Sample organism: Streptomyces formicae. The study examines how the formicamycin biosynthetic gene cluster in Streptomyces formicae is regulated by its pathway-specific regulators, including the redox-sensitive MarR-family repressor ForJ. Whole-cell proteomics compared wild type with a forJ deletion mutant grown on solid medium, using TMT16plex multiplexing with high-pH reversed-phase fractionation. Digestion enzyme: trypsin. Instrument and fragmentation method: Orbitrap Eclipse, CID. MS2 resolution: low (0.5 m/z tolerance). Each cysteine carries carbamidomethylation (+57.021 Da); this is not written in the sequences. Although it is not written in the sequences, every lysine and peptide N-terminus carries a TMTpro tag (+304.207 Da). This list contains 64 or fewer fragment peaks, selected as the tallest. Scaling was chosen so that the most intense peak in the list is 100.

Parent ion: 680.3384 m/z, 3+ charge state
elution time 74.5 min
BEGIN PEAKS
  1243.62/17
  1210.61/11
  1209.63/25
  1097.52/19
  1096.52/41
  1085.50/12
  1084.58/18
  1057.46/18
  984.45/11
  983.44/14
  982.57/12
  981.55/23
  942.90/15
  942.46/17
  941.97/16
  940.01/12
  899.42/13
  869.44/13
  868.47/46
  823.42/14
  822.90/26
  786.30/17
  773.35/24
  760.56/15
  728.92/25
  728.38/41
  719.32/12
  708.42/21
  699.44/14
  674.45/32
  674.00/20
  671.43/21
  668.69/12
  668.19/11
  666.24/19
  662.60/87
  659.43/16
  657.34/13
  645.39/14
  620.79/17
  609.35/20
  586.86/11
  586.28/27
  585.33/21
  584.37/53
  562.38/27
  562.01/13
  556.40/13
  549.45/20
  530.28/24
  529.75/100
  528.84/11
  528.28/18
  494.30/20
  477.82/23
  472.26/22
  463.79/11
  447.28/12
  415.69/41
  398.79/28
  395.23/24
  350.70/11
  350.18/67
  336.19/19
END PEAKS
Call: EGAHMLDLCVDYVGR
Estimated confidence: 0.98
Elemental formula: C81[13C]7H140N22[15N]2O27S2 | Calculated monoisotopic mass: 2037.9937 Da | Mass error: -0.1 ppm | Explained intensity: 42% | Bond coverage: 9 of 14 | Order not shown by the fragments: E1-A3, Y12-R15
Peaks accounted for:
b7^2 529.75
b4^2 350.18
y7 868.47
y9 1096.52
b5^2 415.69
precursor-18^3 674.45
b8^2 586.28
b3 562.38
y10 1209.63
b11^2 773.35
y8 981.55
b6^2 472.26
y6 708.42
y5 609.35
y4 494.30
y9 13C 1097.52
b4 699.44
b9-18^2 657.34
y7 13C 869.44
y8 13C 982.57
y10 13C 1210.61